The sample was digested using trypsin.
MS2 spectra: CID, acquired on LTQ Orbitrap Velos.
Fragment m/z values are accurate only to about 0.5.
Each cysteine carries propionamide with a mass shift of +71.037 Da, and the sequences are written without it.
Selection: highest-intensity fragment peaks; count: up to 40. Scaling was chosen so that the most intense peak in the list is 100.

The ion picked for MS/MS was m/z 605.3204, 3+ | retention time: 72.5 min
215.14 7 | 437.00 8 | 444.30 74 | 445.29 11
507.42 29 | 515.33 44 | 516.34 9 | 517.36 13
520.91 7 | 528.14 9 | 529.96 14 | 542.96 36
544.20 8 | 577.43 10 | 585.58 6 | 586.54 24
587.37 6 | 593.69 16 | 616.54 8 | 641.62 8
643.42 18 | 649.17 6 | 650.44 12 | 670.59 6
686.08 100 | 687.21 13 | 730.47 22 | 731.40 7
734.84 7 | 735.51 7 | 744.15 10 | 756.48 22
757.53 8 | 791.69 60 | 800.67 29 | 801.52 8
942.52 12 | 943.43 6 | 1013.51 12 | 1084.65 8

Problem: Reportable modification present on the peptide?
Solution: No.

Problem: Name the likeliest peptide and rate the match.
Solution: TLLEEAVWAASQAPTAR
Match confidence: 0.99

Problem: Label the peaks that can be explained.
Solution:
b2	215.14
y9^2+	437.00
y4	444.30
y4 iso1	445.29
b9^2+	507.42
y5	515.33
y5 iso1	516.34
y10-18^2+	520.91
y10^2+	529.96
b10^2+	542.96
b11-18^2+	577.43
b11^2+	586.54
b12-18^2+	641.62
y6	643.42
b12^2+	650.44
y13-18^2+	670.59
b13^2+	686.08
y7	730.47
y7 iso1	731.40
y14^2+	744.15
b7	756.48
b7 iso1	757.53
y15-18^2+	791.69
y15^2+	800.67
b8	942.52
b8 iso1	943.43
b9	1013.51
b10	1084.65

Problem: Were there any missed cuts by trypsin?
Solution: No missed cleavages.

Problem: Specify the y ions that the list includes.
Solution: y4, y5, y6, y7, y9, y10, y14 and y15.

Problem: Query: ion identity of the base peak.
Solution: The signal at m/z 686.08 corresponds to b13^2+, namely the first 13 residues (TLLEEAVWAASQA), charge 2+.